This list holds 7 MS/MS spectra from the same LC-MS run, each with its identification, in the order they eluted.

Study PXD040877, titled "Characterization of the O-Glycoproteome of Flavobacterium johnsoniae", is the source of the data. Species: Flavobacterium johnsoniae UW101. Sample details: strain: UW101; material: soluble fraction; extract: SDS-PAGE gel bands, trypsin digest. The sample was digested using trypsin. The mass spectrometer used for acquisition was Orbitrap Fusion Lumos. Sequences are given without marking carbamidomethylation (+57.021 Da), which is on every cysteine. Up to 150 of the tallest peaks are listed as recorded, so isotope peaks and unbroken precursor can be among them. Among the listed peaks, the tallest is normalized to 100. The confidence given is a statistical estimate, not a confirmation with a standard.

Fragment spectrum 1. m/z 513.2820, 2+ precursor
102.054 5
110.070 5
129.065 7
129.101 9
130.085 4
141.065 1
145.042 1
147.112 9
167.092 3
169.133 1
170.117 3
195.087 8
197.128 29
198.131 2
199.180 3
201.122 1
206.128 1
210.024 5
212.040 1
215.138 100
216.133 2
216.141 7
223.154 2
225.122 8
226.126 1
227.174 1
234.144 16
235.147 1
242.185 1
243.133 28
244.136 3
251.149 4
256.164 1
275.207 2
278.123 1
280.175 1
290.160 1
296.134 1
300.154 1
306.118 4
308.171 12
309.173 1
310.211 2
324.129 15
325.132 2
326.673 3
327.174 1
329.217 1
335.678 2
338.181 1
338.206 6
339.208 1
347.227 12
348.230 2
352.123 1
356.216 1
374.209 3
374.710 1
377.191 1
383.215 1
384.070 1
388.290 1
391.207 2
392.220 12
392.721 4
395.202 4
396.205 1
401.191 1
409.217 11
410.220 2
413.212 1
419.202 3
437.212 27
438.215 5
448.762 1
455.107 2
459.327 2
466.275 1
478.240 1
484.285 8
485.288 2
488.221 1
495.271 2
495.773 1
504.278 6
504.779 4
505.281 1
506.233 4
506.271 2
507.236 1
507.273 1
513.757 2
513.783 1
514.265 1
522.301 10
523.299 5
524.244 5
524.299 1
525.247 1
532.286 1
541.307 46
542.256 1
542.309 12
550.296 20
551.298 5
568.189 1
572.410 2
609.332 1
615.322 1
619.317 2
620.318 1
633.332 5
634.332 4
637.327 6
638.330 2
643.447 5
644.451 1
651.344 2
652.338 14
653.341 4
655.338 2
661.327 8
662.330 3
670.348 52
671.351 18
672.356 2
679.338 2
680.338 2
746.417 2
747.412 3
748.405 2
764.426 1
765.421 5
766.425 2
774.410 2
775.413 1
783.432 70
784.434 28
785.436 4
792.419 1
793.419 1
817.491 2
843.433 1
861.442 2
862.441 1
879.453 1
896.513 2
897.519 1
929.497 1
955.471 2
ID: EILEGHISK
P(correct): 0.99
Mods: none | Calculated mass: 1024.5553 Da | Error: -5.7 ppm | Bonds covered: 8 of 8 | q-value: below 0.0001 | Precursor neutral mass: 1024.549 Da | Residues the ladder does not order: none
Fragment matches:
m/z 147.11: y1
m/z 234.14: y2
m/z 347.23: y3
m/z 484.29: y4
m/z 541.31: y5
m/z 670.35: y6
m/z 335.68: y6++
m/z 783.43: y7
m/z 392.22: y7++
m/z 896.51: y8
m/z 448.76: y8++
m/z 243.13: b2
m/z 356.22: b3
m/z 679.34: b6
m/z 792.42: b7
m/z 879.45: b8
m/z 129.10: y1-H2O
m/z 130.09: y1-NH3
m/z 216.13: y2-H2O
m/z 329.22: y3-H2O
m/z 466.28: y4-H2O
m/z 652.34: y6-H2O
m/z 326.67: y6-H2O++
m/z 765.42: y7-H2O
m/z 383.22: y7-H2O++
m/z 225.12: b2-H2O
m/z 338.21: b3-H2O
m/z 661.33: b6-H2O
m/z 774.41: b7-H2O
m/z 861.44: b8-H2O
m/z 102.05: a1
m/z 215.14: a2
m/z 651.34: a6
m/z 764.43: a7
m/z 504.28: prec-H2O++
m/z 167.09: int(GH-CO)
m/z 195.09: int(GH)
m/z 199.18: int(IL-CO)
m/z 201.12: int(IS)
m/z 223.15: int(HI-CO)
m/z 227.17: int(IL)
m/z 251.15: int(HI)
m/z 300.15: int(LEG)
m/z 306.12: int(EGH-H2O)
m/z 308.17: int(GHI)
m/z 324.13: int(EGH)
m/z 338.18: int(HIS)
m/z 395.20: int(GHIS)
m/z 437.21: int(LEGH)
m/z 110.07: imm(H)
m/z 216.14: a2 isotope
m/z 226.13: b2-H2O isotope
m/z 235.15: y2 isotope
m/z 244.14: b2 isotope
m/z 309.17: int(GHI) isotope
m/z 325.13: int(EGH) isotope
m/z 327.17: y6-H2O++ isotope
m/z 339.21: b3-H2O isotope
m/z 348.23: y3 isotope
m/z 392.72: y7++ isotope
m/z 396.21: int(GHIS) isotope
m/z 438.22: int(LEGH) isotope
m/z 485.29: y4 isotope
m/z 504.78: prec-H2O++ isotope
m/z 505.28: prec-H2O++ 2nd isotope
m/z 542.31: y5 isotope
m/z 653.34: y6-H2O isotope
m/z 662.33: b6-H2O isotope
m/z 671.35: y6 isotope
m/z 672.36: y6 2nd isotope
m/z 680.34: b6 isotope
m/z 766.43: y7-H2O isotope
m/z 775.41: b7-H2O isotope
m/z 784.43: y7 isotope
m/z 785.44: y7 2nd isotope
m/z 862.44: b8-H2O isotope
m/z 897.52: y8 isotope

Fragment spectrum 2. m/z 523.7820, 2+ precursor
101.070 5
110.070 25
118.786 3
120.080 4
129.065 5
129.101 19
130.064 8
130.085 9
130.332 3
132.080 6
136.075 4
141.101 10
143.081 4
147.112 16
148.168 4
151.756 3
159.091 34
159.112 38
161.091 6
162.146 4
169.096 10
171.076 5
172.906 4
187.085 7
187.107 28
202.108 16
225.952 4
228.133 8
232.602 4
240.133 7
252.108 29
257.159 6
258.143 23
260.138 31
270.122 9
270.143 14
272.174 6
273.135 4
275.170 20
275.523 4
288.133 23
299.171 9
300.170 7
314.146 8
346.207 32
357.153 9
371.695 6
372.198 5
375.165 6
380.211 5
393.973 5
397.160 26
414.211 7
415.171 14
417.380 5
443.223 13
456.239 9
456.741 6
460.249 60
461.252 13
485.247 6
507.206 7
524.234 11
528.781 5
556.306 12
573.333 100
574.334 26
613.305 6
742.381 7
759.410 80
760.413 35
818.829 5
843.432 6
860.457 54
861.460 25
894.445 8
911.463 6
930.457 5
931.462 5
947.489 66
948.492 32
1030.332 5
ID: VSTWLNAQK
P(correct): 0.99
Mods: none | Calculated mass: 1045.5556 Da | Error: -5.9 ppm | Bonds covered: 8 of 8 | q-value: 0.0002 | Precursor neutral mass: 1045.549 Da | Residues the ladder does not order: none
Fragment matches:
m/z 147.11: y1
m/z 275.17: y2
m/z 346.21: y3
m/z 460.25: y4
m/z 573.33: y5
m/z 759.41: y6
m/z 380.21: y6++
m/z 860.46: y7
m/z 947.49: y8
m/z 187.11: b2
m/z 129.10: y1-H2O
m/z 130.09: y1-NH3
m/z 257.16: y2-H2O
m/z 258.14: y2-NH3
m/z 443.22: y4-NH3
m/z 556.31: y5-NH3
m/z 742.38: y6-NH3
m/z 371.70: y6-NH3++
m/z 843.43: y7-NH3
m/z 930.46: y8-NH3
m/z 169.10: b2-H2O
m/z 270.14: b3-H2O
m/z 159.11: a2
m/z 228.13: int(LN)
m/z 260.14: int(TW-CO)
m/z 270.12: int(TW-H2O)
m/z 272.17: int(WL-CO)
m/z 288.13: int(TW)
m/z 299.17: int(LNA)
m/z 300.17: int(WL)
m/z 314.15: int(NAQ)
m/z 357.15: int(STW-H2O)
m/z 375.17: int(STW)
m/z 414.21: int(WLN)
m/z 485.25: int(WLNA)
m/z 101.07: imm(Q)
m/z 159.09: imm(W)
m/z 372.20: y6-NH3++ isotope
m/z 461.25: y4 isotope
m/z 574.33: y5 isotope
m/z 760.41: y6 isotope
m/z 861.46: y7 isotope
m/z 931.46: y8-NH3 isotope
m/z 948.49: y8 isotope

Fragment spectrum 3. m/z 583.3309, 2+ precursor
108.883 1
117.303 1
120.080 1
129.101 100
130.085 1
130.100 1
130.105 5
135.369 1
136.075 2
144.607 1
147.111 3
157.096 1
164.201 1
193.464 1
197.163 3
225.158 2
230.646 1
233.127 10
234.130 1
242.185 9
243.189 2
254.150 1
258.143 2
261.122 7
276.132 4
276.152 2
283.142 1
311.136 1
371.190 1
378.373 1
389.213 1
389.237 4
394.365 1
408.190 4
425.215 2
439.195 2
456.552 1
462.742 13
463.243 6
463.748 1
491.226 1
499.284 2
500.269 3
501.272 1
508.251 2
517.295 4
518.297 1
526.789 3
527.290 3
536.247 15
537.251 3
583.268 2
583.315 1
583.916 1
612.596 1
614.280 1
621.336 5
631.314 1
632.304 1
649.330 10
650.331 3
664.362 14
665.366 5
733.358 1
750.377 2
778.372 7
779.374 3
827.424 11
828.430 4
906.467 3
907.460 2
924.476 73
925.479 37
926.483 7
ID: LKPYFQLEK
P(correct): 0.99
Mods: none | Calculated mass: 1164.6543 Da | Error: -6.0 ppm | Bonds covered: 8 of 8 | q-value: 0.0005 | Precursor neutral mass: 1164.647 Da | Residues the ladder does not order: none
Fragment matches:
m/z 147.11: y1
m/z 276.15: y2
m/z 389.24: y3
m/z 517.30: y4
m/z 664.36: y5
m/z 827.42: y6
m/z 924.48: y7
m/z 462.74: y7++
m/z 526.79: y8++
m/z 242.19: b2
m/z 389.21: b6++
m/z 129.10: y1-H2O
m/z 130.09: y1-NH3
m/z 258.14: y2-H2O
m/z 499.28: y4-H2O
m/z 500.27: y4-NH3
m/z 906.47: y7-H2O
m/z 225.16: b2-NH3
m/z 233.13: int(PY-CO)
m/z 261.12: int(PY)
m/z 276.13: int(FQ)
m/z 283.14: int(YF-CO)
m/z 311.14: int(YF)
m/z 371.19: int(QLE)
m/z 408.19: int(PYF)
m/z 439.20: int(YFQ)
m/z 536.25: int(PYFQ)
m/z 649.33: int(PYFQL)
m/z 778.37: int(PYFQLE)
m/z 120.08: imm(F)
m/z 136.08: imm(Y)
m/z 130.11: y1-H2O isotope
m/z 234.13: int(PY-CO) isotope
m/z 243.19: b2 isotope
m/z 463.24: y7++ isotope
m/z 463.75: y7++ 2nd isotope
m/z 501.27: y4-NH3 isotope
m/z 518.30: y4 isotope
m/z 527.29: y8++ isotope
m/z 537.25: int(PYFQ) isotope
m/z 650.33: int(PYFQL) isotope
m/z 665.37: y5 isotope
m/z 779.37: int(PYFQLE) isotope
m/z 828.43: y6 isotope
m/z 925.48: y7 isotope
m/z 926.48: y7 2nd isotope

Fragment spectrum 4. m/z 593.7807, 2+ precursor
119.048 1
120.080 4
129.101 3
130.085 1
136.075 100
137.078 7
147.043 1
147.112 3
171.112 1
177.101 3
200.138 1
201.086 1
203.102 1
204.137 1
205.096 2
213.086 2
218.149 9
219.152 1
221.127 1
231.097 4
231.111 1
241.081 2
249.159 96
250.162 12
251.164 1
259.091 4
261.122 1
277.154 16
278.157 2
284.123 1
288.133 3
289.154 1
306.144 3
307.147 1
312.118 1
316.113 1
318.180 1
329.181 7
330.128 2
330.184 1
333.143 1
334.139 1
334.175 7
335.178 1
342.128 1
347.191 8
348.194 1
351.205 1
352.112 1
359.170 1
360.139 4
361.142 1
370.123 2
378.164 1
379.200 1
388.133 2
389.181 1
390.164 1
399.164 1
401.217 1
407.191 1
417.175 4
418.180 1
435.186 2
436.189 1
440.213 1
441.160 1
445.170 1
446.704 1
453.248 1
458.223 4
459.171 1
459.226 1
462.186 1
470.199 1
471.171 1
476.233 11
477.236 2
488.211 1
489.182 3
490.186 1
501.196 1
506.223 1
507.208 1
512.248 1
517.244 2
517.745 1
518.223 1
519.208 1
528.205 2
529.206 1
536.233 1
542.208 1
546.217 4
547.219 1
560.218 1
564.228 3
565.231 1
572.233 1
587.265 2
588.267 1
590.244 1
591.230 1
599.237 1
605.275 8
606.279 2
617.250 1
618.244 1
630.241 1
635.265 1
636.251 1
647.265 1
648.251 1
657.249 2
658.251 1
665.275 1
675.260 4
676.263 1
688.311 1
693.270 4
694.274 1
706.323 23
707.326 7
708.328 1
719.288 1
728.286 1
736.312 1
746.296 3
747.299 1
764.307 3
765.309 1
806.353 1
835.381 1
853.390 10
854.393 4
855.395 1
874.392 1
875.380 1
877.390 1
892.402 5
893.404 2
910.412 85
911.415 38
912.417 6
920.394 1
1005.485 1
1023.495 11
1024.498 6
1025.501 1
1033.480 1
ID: YLGFTEEEAK
P(correct): 0.99
Mods: none | Calculated mass: 1185.5554 Da | Error: -7.2 ppm | Bonds covered: 9 of 9 | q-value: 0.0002 | Precursor neutral mass: 1185.547 Da | Residues the ladder does not order: none
Fragment matches:
m/z 147.11: y1
m/z 218.15: y2
m/z 347.19: y3
m/z 476.23: y4
m/z 605.28: y5
m/z 706.32: y6
m/z 853.39: y7
m/z 910.41: y8
m/z 1023.50: y9
m/z 512.25: y9++
m/z 277.15: b2
m/z 334.18: b3
m/z 129.10: y1-H2O
m/z 130.09: y1-NH3
m/z 200.14: y2-H2O
m/z 329.18: y3-H2O
m/z 458.22: y4-H2O
m/z 587.27: y5-H2O
m/z 688.31: y6-H2O
m/z 835.38: y7-H2O
m/z 892.40: y8-H2O
m/z 446.70: y8-H2O++
m/z 1005.49: y9-H2O
m/z 249.16: a2
m/z 171.11: int(LG)
m/z 177.10: int(GF-CO)
m/z 201.09: int(EA)
m/z 203.10: int(TE-CO)
m/z 205.10: int(GF)
m/z 213.09: int(TE-H2O)
m/z 231.10: int(TE)
m/z 241.08: int(EE-H2O)
m/z 259.09: int(EE)
m/z 288.13: int(GFT-H2O)
m/z 306.14: int(GFT)
m/z 312.12: int(EEA-H2O)
m/z 318.18: int(LGF)
m/z 330.13: int(EEA)
m/z 342.13: int(TEE-H2O)
m/z 360.14: int(TEE)
m/z 370.12: int(EEE-H2O)
m/z 378.16: int(FTE)
m/z 388.13: int(EEE)
m/z 435.19: int(GFTE)
m/z 459.17: int(EEEA)
m/z 489.18: int(TEEE)
m/z 507.21: int(FTEE)
m/z 120.08: imm(F)
m/z 136.08: imm(Y)
m/z 137.08: imm(Y) isotope
m/z 219.15: y2 isotope
m/z 250.16: a2 isotope
m/z 251.16: a2 2nd isotope
m/z 278.16: b2 isotope
m/z 307.15: int(GFT) isotope
m/z 330.18: y3-H2O isotope
m/z 335.18: b3 isotope
m/z 348.19: y3 isotope
m/z 361.14: int(TEE) isotope
m/z 436.19: int(GFTE) isotope
m/z 459.23: y4-H2O isotope
m/z 477.24: y4 isotope
m/z 490.19: int(TEEE) isotope
m/z 588.27: y5-H2O isotope
m/z 606.28: y5 isotope
m/z 707.33: y6 isotope
m/z 708.33: y6 2nd isotope
m/z 854.39: y7 isotope
m/z 855.40: y7 2nd isotope
m/z 893.40: y8-H2O isotope
m/z 911.42: y8 isotope
m/z 912.42: y8 2nd isotope
m/z 1024.50: y9 isotope
m/z 1025.50: y9 2nd isotope

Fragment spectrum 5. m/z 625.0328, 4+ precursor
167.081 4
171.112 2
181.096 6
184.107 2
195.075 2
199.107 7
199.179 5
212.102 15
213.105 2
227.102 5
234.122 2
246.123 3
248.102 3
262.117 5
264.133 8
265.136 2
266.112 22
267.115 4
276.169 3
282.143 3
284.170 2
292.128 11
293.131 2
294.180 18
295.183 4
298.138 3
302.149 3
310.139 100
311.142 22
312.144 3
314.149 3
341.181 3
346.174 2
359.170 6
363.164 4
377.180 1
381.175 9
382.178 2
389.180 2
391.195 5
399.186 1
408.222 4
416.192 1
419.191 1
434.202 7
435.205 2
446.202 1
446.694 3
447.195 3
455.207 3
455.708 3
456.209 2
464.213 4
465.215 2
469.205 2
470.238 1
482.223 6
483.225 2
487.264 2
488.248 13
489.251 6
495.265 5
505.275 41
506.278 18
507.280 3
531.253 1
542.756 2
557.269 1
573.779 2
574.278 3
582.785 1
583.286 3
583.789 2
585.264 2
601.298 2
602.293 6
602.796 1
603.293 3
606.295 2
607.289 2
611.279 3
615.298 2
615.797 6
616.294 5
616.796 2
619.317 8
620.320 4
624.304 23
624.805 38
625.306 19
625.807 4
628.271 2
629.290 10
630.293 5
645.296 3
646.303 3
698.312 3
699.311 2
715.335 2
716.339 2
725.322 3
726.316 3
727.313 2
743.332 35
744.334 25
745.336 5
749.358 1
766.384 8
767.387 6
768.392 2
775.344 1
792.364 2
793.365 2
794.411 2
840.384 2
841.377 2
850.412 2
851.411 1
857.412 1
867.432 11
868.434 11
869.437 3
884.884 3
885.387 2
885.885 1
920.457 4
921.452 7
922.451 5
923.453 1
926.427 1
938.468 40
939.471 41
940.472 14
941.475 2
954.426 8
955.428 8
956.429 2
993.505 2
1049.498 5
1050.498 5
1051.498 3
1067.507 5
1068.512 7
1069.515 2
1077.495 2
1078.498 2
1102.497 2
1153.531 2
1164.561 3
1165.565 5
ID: LLGDACVSFDEHCAQGIEPNHK
P(correct): 0.90
Mods: only the fixed ones | Calculated mass: 2496.1162 Da | Error: -5.6 ppm | Bonds covered: 6 of 21 | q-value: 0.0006 | Precursor neutral mass: 2496.102 Da | Residues the ladder does not order: L1-V7, S8-H12, A14-Q15, G16-E18, P19-N20, H21-K22
Fragment matches:
m/z 284.17: y2
m/z 495.27: y4
m/z 794.41: y7
m/z 993.51: y9
m/z 1153.53: y10
m/z 884.88: y15++
m/z 606.30: y5-H2O
m/z 488.25: y9-H2O++
m/z 199.18: a2
m/z 885.39: y15++ isotope
m/z 885.89: y15++ 2nd isotope

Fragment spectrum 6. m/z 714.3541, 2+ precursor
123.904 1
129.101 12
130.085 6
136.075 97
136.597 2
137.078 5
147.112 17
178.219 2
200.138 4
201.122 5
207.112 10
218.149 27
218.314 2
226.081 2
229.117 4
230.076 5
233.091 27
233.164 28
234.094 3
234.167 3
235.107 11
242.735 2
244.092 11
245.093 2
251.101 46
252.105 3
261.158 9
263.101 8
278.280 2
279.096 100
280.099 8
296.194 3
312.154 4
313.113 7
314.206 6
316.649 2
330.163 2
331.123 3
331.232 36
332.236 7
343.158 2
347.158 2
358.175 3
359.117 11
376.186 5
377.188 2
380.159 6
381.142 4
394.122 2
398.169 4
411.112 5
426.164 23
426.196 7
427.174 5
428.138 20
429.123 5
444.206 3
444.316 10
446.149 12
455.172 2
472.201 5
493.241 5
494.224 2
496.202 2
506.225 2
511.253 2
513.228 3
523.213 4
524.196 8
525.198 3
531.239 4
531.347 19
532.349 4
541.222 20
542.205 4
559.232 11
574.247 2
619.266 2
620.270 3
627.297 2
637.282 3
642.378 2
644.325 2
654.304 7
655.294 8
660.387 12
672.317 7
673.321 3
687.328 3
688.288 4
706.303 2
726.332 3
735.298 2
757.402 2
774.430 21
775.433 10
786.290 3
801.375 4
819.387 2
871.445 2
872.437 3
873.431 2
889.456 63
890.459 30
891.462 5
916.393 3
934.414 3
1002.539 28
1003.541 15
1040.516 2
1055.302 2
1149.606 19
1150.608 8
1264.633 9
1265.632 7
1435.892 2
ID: YDFLDNESILAK
P(correct): 0.99
Mods: none | Calculated mass: 1426.6980 Da | Error: -3.1 ppm | Bonds covered: 11 of 11 | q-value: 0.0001 | Precursor neutral mass: 1426.694 Da | Residues the ladder does not order: none
Fragment matches:
m/z 147.11: y1
m/z 218.15: y2
m/z 331.23: y3
m/z 444.32: y4
m/z 531.35: y5
m/z 660.39: y6
m/z 774.43: y7
m/z 889.46: y8
m/z 1002.54: y9
m/z 1149.61: y10
m/z 1264.63: y11
m/z 279.10: b2
m/z 426.16: b3
m/z 129.10: y1-H2O
m/z 130.09: y1-NH3
m/z 200.14: y2-H2O
m/z 201.12: y2-NH3
m/z 314.21: y3-NH3
m/z 642.38: y6-H2O
m/z 757.40: y7-NH3
m/z 871.45: y8-H2O
m/z 872.44: y8-NH3
m/z 251.10: a2
m/z 398.17: a3
m/z 226.08: int(NE-H2O)
m/z 229.12: int(LD)
m/z 230.08: int(DN)
m/z 233.16: int(FL-CO)
m/z 235.11: int(DF-CO)
m/z 244.09: int(NE)
m/z 261.16: int(FL)
m/z 263.10: int(DF)
m/z 312.15: int(ESI-H2O)
m/z 313.11: int(NES-H2O)
m/z 330.16: int(ESI)
m/z 331.12: int(NES)
m/z 343.16: int(LDN)
m/z 359.12: int(DNE)
m/z 376.19: int(DFL)
m/z 444.21: int(NESI)
m/z 446.15: int(DNES)
m/z 472.20: int(LDNE)
m/z 136.08: imm(Y)
m/z 137.08: imm(Y) isotope
m/z 234.17: int(FL-CO) isotope
m/z 245.09: int(NE) isotope
m/z 252.11: a2 isotope
m/z 280.10: b2 isotope
m/z 332.24: y3 isotope
m/z 377.19: int(DFL) isotope
m/z 532.35: y5 isotope
m/z 775.43: y7 isotope
m/z 890.46: y8 isotope
m/z 891.46: y8 2nd isotope
m/z 1003.54: y9 isotope
m/z 1150.61: y10 isotope
m/z 1265.63: y11 isotope

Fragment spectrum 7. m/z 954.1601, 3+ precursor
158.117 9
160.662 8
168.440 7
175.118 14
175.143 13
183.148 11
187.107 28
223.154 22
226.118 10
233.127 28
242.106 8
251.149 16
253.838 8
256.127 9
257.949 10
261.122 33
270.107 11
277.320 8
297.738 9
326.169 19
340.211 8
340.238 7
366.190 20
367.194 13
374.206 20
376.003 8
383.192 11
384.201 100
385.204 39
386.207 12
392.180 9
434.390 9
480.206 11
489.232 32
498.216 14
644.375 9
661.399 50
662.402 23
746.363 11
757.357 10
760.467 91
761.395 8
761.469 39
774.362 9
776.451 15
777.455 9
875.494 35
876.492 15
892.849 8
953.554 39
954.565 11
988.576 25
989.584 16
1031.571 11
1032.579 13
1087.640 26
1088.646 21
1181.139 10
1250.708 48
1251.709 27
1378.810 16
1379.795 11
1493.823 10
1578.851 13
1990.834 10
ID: DVKPYLDEFLM(ox)DKYVIDVPYLLR
P(correct): 0.90
Mods: oxidation on M11 | Calculated mass: 2859.4769 Da | Error: -6.4 ppm | Bonds covered: 9 of 22 | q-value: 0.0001 | Precursor neutral mass: 2859.458 Da | Residues the ladder does not order: D1-M11, P19-L22
Fragment matches:
m/z 175.12: y1
m/z 661.40: y5
m/z 760.47: y6
m/z 875.49: y7
m/z 988.58: y8
m/z 1087.64: y9
m/z 1250.71: y10
m/z 1378.81: y11
m/z 1493.82: y12
m/z 644.38: y5-NH3
m/z 326.17: b3-NH3
m/z 187.11: a2
m/z 374.21: int(PYL)
m/z 392.18: int(YLD)
m/z 489.23: int(PYLD)
m/z 662.40: y5 isotope
m/z 761.47: y6 isotope
m/z 876.49: y7 isotope
m/z 989.58: y8 isotope
m/z 1088.65: y9 isotope
m/z 1251.71: y10 isotope